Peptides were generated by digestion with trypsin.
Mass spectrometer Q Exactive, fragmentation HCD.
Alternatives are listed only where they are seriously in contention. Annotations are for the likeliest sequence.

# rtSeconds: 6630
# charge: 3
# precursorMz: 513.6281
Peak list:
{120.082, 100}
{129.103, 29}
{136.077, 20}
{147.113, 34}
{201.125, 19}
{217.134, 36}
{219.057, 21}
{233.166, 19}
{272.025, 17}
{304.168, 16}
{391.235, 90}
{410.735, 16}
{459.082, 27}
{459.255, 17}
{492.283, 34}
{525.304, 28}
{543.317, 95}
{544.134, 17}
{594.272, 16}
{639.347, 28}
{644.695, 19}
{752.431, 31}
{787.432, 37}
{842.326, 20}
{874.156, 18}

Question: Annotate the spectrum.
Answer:
120.08  F immonium
543.32  b5
391.24  y3
787.43  b7
147.11  y1
492.28  y4
752.43  y6
129.10  y1-18
639.35  y5
525.30  b5-18

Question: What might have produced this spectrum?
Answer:
1. KEATLPFLFTPFK (confident, 99%)